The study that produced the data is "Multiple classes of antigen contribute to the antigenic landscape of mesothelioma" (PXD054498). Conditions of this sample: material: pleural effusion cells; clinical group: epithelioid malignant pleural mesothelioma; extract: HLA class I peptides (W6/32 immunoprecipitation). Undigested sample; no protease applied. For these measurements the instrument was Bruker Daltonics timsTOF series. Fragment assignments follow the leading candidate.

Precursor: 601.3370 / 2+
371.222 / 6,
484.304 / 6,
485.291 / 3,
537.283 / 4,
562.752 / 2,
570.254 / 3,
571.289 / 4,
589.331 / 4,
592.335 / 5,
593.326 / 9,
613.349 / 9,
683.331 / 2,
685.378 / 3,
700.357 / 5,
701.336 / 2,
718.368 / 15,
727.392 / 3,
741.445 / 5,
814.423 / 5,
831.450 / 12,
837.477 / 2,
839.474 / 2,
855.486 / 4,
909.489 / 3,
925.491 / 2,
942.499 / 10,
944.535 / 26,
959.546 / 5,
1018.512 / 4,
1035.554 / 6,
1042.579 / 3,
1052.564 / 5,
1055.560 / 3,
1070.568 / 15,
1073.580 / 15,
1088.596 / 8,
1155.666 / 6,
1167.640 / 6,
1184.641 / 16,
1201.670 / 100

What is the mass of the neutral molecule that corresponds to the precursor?
Result 1200.659 Da; calc: (m/z − 1.00728) × 2.

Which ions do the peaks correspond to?
- 1201.670: precursor
- 944.535: y8
- 1070.568: b9
- 718.368: y6
- 1073.580: y9
- 831.450: y7
- 942.499: b8
- 613.349: b5
- 371.222: b3
- 484.304: b4
- 592.335: precursor-H2O^2
- 814.423: y7-NH3
- 1052.564: b9-H2O
- 700.357: y6-H2O
- 741.445: b6
- 855.486: b7
- 589.331: y5
- 537.283: y9^2
- 1055.560: y9-H2O
- 1042.579: a9
- 925.491: b8-NH3
- 701.336: y6-NH3
- 837.477: b7-H2O

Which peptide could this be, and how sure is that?
KELIEKNSQL, probability 99%

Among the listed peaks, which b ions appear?
b3, b4, b5, b6, b7, b8 and b9.

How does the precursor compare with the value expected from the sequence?
The calculated value is m/z 601.3430, and the resulting error is -9.9 ppm.

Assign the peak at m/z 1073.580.
The ion observed at m/z 1073.580 is y9. It represents the last 9 residues (ELIEKNSQL), charge 1+.

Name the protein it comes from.
TSC22 domain family protein 1 (TSC22D1, Q15714), residues 1011 to 1020.